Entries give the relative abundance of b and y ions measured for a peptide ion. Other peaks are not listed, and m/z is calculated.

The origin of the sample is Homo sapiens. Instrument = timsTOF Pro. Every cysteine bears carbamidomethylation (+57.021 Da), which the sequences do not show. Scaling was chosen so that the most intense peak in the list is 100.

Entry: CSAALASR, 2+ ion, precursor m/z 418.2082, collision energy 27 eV
248.07	66	b2
333.19	49	y3
446.27	62	y4
517.31	95	y5
588.35	38	y6
675.38	100	y7

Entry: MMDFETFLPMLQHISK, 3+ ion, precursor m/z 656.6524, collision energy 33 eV
378.12	40	b3
477.27	100	y8 2+
484.29	4	y4
533.81	38	y9 2+
612.35	42	y5
725.43	23	y6
856.47	17	y7
902.34	25	b7
911.42	30	b15 2+
918.95	41	y15 2+
953.52	59	y8
1066.61	29	y9
1213.68	33	y10

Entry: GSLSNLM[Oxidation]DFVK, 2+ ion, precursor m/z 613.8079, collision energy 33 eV
393.25	73	y3
655.31	95	y5
719.34	54	b7
768.40	100	y6
882.44	63	y7

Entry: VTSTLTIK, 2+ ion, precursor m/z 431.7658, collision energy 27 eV
260.20	36	y2
361.24	32	y3
474.33	41	y4
575.38	30	y5
662.41	42	y6
763.46	100	y7

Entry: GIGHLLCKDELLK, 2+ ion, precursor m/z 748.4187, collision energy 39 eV
478.28	56	b5
591.36	86	b6
751.39	100	b7
879.49	56	b8
905.48	65	y7
994.51	80	b9
1123.56	29	b10
1131.64	29	y9
1325.72	76	y11

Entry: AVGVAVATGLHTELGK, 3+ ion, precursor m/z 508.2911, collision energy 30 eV
228.13	47	b3
327.20	53	b4
427.74	90	y8 2+
478.26	48	y9 2+
513.78	97	y10 2+
547.31	96	y5
563.32	100	y11 2+
660.37	30	b14 2+
684.37	75	y6
797.45	99	y7
854.47	61	y8
955.52	48	y9
1026.56	48	y10
1125.63	47	y11

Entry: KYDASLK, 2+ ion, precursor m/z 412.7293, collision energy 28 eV
260.20	58	y2
478.23	100	b4
533.29	55	y5
565.26	73	b5
678.35	60	b6
696.36	86	y6

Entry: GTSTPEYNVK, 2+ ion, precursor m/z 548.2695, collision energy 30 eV
360.22	100	y3
523.29	92	y4
652.33	75	y5
749.38	40	y6
850.43	42	y7
937.46	54	y8

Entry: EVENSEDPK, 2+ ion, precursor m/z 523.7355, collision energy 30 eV
244.17	77	y2
358.16	21	b3
359.19	39	y3
472.20	32	b4
488.24	35	y4
575.27	31	y5
689.31	50	y6
818.35	100	y7
917.42	15	y8

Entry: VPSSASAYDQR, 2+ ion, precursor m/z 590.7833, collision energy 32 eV
303.18	35	y2
442.23	34	b5
581.27	52	y4
652.30	21	y5
739.34	44	y6
810.37	36	y7
878.39	25	b9
897.41	54	y8
984.44	100	y9
1081.49	38	y10

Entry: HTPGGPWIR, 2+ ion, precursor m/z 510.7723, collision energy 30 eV
239.11	14	b2
288.20	17	y2
336.17	17	b3
474.28	17	y3
628.36	14	y5
782.43	100	y7
883.48	12	y8

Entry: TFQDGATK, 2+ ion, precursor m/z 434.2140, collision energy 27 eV
319.20	37	y3
376.22	94	y4
491.25	100	y5
619.30	57	y6
766.37	35	y7